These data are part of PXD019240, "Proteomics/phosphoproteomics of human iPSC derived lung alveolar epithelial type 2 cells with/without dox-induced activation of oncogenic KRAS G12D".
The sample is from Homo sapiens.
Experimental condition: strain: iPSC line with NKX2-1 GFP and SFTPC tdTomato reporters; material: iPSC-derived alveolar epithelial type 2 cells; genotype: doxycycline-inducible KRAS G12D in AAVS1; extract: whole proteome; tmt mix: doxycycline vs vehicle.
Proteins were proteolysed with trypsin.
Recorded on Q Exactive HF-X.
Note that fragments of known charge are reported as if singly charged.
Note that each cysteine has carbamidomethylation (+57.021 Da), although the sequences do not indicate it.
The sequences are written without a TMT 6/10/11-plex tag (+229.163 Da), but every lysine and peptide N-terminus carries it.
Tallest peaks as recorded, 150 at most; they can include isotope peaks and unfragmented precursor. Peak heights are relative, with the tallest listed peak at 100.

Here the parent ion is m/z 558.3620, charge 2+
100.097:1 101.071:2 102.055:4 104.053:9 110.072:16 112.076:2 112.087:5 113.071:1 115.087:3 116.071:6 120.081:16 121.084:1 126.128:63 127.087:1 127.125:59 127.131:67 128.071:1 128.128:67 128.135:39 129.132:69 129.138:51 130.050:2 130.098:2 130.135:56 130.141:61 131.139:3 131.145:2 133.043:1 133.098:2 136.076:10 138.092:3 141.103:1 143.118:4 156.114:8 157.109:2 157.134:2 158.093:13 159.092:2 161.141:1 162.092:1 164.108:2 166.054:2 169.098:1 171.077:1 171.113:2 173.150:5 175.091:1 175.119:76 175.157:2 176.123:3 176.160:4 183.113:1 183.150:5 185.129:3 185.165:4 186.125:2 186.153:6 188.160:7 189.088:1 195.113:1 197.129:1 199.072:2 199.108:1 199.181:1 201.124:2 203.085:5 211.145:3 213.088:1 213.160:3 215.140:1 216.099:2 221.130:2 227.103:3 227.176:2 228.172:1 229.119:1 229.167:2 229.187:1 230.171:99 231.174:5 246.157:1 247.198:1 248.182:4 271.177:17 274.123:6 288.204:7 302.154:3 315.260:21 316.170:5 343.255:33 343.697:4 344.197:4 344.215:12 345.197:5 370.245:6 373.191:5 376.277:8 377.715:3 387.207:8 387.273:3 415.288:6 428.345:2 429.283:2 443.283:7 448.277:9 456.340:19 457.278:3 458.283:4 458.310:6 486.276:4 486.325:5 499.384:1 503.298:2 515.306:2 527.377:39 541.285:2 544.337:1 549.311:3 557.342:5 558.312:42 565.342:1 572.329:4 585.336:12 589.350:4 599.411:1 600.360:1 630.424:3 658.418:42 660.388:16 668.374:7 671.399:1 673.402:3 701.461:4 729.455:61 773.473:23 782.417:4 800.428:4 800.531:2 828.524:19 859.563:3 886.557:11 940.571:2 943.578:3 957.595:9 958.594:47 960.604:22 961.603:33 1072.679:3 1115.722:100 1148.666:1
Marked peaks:
M immonium 104.053
R-NH3 immonium 112.087
reporter 126.128
reporter 127.125
reporter 127.131
reporter 128.128
reporter 128.135
reporter 129.132
reporter 129.138
reporter 130.135
reporter 130.141
reporter 131.139
reporter 131.145
y1-H2O 157.109
y1-NH3 158.093
y1 175.119
y1 isotope 176.123
tag ion 230.171
tag ion isotope 231.174
y2-NH3 271.177
int(AMA) 274.123
y2 288.204
int(MAV) 302.154
a1 315.260
int(LAM) 316.170
b1 343.255
y3-NH3 370.245
int(AMAV) 373.191
int(LAMA) 387.207
y3 387.273
a2 428.345
b2 456.340
y4 458.310
a3 499.384
b3 527.377
y5-NH3 572.329
y5 589.350
a4 630.424
b4 658.418
y6 660.388
a5 701.461
b5 729.455
y7 773.473
a6 800.531
b6 828.524
precursor 1115.722
Shortlist: {"LLAMAVIR": "99%"}
Modifications: only the fixed ones; Elemental formula: C48[13C]4H95N12[15N]O11S; Calculated monoisotopic mass: 1114.7099 Da; From protein: THAP domain-containing protein 11 (THAP11, Q96EK4); Species: Homo sapiens; Order taken from the database: none